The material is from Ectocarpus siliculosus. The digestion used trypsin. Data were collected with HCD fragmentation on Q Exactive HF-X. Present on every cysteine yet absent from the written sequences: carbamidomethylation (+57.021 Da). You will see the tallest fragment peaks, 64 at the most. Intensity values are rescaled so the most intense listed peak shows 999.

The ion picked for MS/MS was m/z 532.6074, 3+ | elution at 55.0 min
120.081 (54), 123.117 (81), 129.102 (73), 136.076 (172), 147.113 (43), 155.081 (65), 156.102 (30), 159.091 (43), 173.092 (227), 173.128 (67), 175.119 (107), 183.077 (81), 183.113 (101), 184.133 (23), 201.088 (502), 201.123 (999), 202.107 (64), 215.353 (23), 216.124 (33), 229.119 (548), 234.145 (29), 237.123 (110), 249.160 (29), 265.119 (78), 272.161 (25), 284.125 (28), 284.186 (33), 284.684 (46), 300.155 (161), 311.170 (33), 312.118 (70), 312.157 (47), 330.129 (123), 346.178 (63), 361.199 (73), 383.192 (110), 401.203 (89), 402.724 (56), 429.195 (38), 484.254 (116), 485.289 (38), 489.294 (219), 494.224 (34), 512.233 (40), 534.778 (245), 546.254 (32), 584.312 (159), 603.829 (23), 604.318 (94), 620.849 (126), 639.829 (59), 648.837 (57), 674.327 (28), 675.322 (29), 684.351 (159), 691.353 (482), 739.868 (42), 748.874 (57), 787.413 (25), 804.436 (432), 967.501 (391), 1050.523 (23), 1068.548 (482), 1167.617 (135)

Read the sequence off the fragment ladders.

Precursor: m/z 532.6074; charge: 3+; neutral mass: 1594.800 Da.

In the y series, reading runs from the C-terminus and begins at water plus a proton (19.018):
y1 175.119: +156.101 = R
y2 361.199: +186.080 = W
y3 489.294: +128.095 = K
y4 604.318: +115.024 = D
y5 691.353: +87.035 = S
y6 804.436: +113.083 = L/I
y7 967.501: +163.065 = Y
y8 1068.548: +101.047 = T
y9 1167.617: +99.069 = V
Remainder from the last y ion to MH+: 428.19 = an unread stretch

b series | from N-terminus | start H+ (1.007):
b2 229.119: +228.112 = a gap that may be D + L/I, or E + V, or M + P (this step gives no order)
b3 300.155: +71.036 = A
b4 429.195: +129.040 = E

These singly charged ions give only part of the sequence: <gap 228.112>AEVTYLSDKWR. Leu and Ile weigh the same, so both are written L.

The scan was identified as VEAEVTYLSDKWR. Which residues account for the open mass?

VE accounts for the 228.112 gap (calc. 228.111).
Calculated mass 1594.799 Da; observed 1594.800 Da.

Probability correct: 99%
Peak assignments:
y1: 175.119
y2: 361.199
y3: 489.294
y4: 604.318
y5: 691.353
y5²⁺: 346.178
y6: 804.436
y6²⁺: 402.724
y7: 967.501
y7²⁺: 484.254
y8: 1068.548
y8²⁺: 534.778
y9: 1167.617
y9²⁺: 584.312
y10²⁺: 648.837
y11²⁺: 684.351
y12²⁺: 748.874
b2: 229.119
b3: 300.155
b4: 429.195
y5-NH3: 674.327
y6-NH3: 787.413
y10-H2O²⁺: 639.829
y12-H2O²⁺: 739.868
a2: 201.123
a3: 272.161
a4: 401.203
internal EA-CO: 173.092
internal EA-H2O: 183.077
internal EA: 201.088
internal TY-CO: 237.123
internal TY: 265.119
internal EAE-H2O: 312.118
internal EAE: 330.129
imm. Y: 136.076
imm. W: 159.091